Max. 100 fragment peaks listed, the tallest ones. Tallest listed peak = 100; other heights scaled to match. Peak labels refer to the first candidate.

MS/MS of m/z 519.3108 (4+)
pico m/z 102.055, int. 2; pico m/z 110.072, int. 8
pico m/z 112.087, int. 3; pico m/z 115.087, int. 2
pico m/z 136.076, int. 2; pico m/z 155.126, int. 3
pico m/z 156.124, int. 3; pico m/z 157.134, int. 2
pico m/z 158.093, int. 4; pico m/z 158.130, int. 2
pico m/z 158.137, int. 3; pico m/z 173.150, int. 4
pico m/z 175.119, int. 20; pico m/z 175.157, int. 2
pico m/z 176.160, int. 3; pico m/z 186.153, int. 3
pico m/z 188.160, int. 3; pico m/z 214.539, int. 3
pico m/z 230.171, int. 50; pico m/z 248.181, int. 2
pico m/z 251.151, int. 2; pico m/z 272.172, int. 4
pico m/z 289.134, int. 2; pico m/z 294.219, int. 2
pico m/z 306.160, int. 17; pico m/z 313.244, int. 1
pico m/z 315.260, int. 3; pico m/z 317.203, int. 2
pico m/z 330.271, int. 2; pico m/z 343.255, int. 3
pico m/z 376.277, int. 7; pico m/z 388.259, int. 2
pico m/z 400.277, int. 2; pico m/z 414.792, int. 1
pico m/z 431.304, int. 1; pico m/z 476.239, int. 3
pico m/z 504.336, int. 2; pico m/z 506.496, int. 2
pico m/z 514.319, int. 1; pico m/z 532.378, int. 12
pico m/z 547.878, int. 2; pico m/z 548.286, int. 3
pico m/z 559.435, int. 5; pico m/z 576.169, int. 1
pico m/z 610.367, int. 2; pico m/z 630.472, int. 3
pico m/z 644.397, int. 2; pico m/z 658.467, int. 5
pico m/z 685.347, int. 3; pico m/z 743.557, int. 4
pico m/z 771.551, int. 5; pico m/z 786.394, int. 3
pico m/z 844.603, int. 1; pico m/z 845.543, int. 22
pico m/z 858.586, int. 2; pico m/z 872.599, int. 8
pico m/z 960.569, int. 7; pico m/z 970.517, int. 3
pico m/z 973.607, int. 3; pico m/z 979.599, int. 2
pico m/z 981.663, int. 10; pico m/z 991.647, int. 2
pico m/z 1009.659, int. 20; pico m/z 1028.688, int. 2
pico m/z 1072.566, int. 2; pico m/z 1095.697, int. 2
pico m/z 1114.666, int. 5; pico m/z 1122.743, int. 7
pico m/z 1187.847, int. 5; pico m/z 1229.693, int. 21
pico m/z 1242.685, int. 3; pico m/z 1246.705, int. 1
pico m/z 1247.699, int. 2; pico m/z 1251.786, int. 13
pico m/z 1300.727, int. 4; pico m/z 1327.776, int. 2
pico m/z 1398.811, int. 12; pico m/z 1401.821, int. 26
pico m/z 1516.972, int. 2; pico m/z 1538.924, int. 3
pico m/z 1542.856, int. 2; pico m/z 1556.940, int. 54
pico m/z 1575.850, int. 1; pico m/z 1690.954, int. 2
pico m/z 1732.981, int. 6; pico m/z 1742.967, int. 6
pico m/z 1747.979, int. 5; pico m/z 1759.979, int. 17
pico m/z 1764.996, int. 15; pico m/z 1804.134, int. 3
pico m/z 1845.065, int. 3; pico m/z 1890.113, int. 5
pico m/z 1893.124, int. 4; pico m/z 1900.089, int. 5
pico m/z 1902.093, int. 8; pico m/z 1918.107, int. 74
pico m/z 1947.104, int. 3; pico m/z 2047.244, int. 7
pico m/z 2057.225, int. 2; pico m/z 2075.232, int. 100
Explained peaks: y1 at 175.119, y2 at 532.378, y5 at 845.543, y6 at 960.569, b1 at 343.255, b2 at 400.277, b3 at 514.319, b7 at 1114.666, b8 at 1229.693, b9 at 1300.727, b11 at 1542.856, y1-NH3 at 158.093, y3-NH3 at 644.397, a1 at 315.260, imm E at 102.055, imm R-NH3 at 112.087, intact tag at 230.171
Proposed peptide: [TMT6plex]-IGNAK[TMT6plex]GDDALEK[TMT6plex]R
Confidence in the match: high
Modified residues: a TMT 6/10/11-plex tag on the N-terminus, a TMT 6/10/11-plex tag on K5 and a TMT 6/10/11-plex tag on K12
Molecular formula: C81[13C]12H159N22[15N]3O27
Precursor mass error: -0.5 ppm
Explained intensity: 22%
Source protein: Phosphoserine aminotransferase (PSAT1, Q9Y617)
Taxon: Homo sapiens
Residues the ladder does not order: A4-D7, L10-E11

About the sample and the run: Organism(s): Homo sapiens. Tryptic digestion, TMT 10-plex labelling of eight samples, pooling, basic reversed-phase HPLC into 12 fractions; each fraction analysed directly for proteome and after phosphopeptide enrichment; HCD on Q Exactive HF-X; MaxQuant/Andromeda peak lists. The sample: strain: iPSC line with NKX2-1 GFP and SFTPC tdTomato reporters; material: iPSC-derived alveolar epithelial type 2 cells; genotype: doxycycline-inducible KRAS G12D in AAVS1; extract: whole proteome; tmt mix: doxycycline vs vehicle. Protein cleavage by trypsin. For these measurements the instrument was Q Exactive HF-X. Charge deconvolution was applied to those fragments whose charge was readable.